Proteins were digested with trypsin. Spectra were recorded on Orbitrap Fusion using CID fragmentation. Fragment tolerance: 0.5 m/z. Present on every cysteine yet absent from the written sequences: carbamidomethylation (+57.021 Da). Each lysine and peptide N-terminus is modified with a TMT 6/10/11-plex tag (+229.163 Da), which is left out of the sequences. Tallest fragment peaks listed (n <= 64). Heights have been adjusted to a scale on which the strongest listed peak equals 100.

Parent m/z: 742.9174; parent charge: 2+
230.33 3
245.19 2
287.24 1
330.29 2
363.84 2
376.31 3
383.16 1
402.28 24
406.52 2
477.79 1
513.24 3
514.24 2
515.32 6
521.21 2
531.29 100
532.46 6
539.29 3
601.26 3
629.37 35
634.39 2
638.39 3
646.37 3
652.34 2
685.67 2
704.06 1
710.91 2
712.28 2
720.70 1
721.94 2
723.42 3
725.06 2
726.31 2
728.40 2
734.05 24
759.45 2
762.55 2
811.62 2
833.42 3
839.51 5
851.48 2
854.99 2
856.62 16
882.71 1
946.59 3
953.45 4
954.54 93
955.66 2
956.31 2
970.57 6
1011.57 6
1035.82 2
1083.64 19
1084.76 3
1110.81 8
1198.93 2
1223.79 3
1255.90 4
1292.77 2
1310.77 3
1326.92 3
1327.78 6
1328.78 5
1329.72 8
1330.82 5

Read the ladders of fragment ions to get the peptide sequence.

Precursor m/z 742.9174 at 2+ works out to 1483.820 Da neutral mass.

y series (read from the C-terminus; start 19.018, water plus a proton):
y 531.29: +512.27 = a stretch of undetermined residues
y 646.37: +115.08 = D
y 856.62: +210.25 = a gap that fits L/I + P (order open)
y 970.57: +113.95 = N
y 1083.64: +113.07 = L/I
MH+ - last y ion: 401.19 = a gap that fits A + T, or D + G, after taking off the terminal +229.16 (order open)

Starting from a proton (1.007), the b series reads from the N-terminus:
b1 287.24: +286.23 = G with the terminal +229.16
b2 402.28: +115.04 = D
b3 515.32: +113.04 = L/I
b4 629.37: +114.05 = N
b 954.54: +325.17 = a stretch of undetermined residues
b 1011.57: +57.03 = G
b 1223.79: +212.22 = a gap that fits D + P, or L/I + V (order open)
b 1310.77: +86.98 = S
Between the last b ion and the whole peptide (MH+ - H2O): 156.05 = R

The steps fix GDLN<210.25>DG<212.22>SR, where a mass stands for residues that they leave open. Leu and Ile weigh the same, so both are written L.

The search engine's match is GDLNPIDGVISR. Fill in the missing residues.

210.25: PI, 210.137 by calculation
212.22: VI, 212.152 by calculation
Its calculated mass is 1483.820 Da, and the precursor gives 1483.820.

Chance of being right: 0.99
Labelled peaks: 287.24 [b1+], 402.28 [b2+], 515.32 [b3+], 531.29 [y5+], 532.46 [y5+ isotope], 629.37 [b4+], 646.37 [y6+], 734.05 [precursor-H2O++], 811.62 [a6+], 856.62 [y8+], 953.45 [y9-NH3+], 954.54 [b7+], 955.66 [b7+ isotope], 970.57 [y9+], 1011.57 [b8+], 1083.64 [y10+], 1084.76 [y10+ isotope], 1223.79 [b10+], 1292.77 [b11-H2O+], 1310.77 [b11+]